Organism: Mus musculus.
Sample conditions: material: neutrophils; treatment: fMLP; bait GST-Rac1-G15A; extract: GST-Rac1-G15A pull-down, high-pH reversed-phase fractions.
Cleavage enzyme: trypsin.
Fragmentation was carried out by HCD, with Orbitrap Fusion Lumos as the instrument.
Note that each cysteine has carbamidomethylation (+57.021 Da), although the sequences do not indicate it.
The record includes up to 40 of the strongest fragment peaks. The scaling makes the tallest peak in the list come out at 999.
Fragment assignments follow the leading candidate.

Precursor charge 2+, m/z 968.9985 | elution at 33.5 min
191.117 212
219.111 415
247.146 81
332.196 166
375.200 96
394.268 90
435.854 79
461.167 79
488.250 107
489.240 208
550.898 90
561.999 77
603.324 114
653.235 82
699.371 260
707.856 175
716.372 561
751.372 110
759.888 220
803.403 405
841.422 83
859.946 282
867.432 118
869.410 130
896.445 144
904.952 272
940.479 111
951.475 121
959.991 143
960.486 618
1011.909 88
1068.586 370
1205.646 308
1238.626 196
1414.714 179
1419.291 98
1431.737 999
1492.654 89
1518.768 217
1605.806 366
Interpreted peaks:
375.200	y4
489.240	y5 +N
699.371	y7 +PI
1068.586	y10 +VNR
1205.646	y11 +H
603.324	y11++
1431.737	y13 +PE
716.372	y13++
1518.768	y14 +S
759.888	y14++
1605.806	y15 +S
803.403	y15++
859.946	y16++ +L
219.111	b2 +AF
332.196	b3 +L
869.410	b8
1238.626	b11 +VNR
867.432	b16++
1414.714	y13-NH3
707.856	y13-NH3++
751.372	y14-NH3++
488.250	b5-H2O
191.117	a2
841.422	a8
959.991	precursor-H2O++
960.486	precursor-NH3++
Interpretation: AFLSSPEHVNRPINGNGK - very strong, 99%
Modifications: none
Calculated mass: 1935.9915 Da
Mass error: -4.7 ppm
Explained intensity: 82%
Observed mass: 1935.982 Da